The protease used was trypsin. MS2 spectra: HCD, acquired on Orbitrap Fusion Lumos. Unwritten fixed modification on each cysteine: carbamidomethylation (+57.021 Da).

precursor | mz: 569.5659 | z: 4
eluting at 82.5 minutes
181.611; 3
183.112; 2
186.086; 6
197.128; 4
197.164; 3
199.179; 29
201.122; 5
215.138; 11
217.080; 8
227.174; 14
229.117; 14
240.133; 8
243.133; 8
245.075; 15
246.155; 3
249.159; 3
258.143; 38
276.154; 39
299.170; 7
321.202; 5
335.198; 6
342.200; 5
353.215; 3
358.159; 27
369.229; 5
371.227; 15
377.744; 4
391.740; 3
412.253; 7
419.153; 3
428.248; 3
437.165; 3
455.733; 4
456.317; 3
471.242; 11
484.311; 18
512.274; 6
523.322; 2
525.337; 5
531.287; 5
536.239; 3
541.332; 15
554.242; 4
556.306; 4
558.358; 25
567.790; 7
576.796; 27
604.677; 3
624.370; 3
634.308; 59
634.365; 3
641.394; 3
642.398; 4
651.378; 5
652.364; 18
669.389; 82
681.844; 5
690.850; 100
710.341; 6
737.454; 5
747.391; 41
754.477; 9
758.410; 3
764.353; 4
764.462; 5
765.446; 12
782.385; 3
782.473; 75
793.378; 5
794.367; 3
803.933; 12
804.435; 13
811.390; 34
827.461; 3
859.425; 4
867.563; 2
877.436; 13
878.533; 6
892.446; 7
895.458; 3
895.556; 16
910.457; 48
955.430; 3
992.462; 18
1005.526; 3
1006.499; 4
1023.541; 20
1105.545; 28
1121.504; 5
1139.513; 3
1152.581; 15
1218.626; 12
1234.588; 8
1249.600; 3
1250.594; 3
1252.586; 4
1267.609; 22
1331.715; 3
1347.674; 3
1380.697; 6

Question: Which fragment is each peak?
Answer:
  183.112 internal VT-H2O
  186.086 internal GQ
  199.179 internal LL-CO
  201.122 internal VT
  215.138 internal EL-CO
  217.080 internal DE-CO
  227.174 internal LL
  229.117 internal LD
  240.133 b2-H2O
  243.133 internal EL
  245.075 internal DE
  258.143 b2
  276.154 y2
  299.170 internal LGQ
  335.198 b6^2+
  342.200 internal LLD
  353.215 b3-H2O
  358.159 internal LDE
  371.227 b3
  391.740 b7^2+
  412.253 internal LLGQ
  455.733 y7^2+
  456.317 a4
  471.242 internal LLDE
  484.311 b4
  512.274 y8^2+
  523.322 b5-H2O
  541.332 b5
  554.242 y4
  567.790 y9-H2O^2+
  576.796 y9^2+
  634.308 y10^2+
  641.394 a6
  651.378 b6-H2O
  652.364 b6-NH3
  669.389 b6
  681.844 y11-H2O^2+
  690.850 y11^2+
  710.341 y5
  747.391 y12^2+
  754.477 a7
  764.462 b7-H2O
  765.446 b7-NH3
  782.473 b7
  793.378 y6-H2O
  794.367 y6-NH3
  803.933 y13^2+
  804.435 y13^2+ M+1
  811.390 y6
  867.563 a8
  878.533 b8-NH3
  892.446 y7-H2O
  895.556 b8
  910.457 y7
  1005.526 y8-H2O
  1023.541 y8
  1152.581 y9
  1249.600 y10-H2O
  1250.594 y10-NH3
  1267.609 y10
  1380.697 y11

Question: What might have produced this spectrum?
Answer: KELLGQLLLDEIVTRYDEK (99%)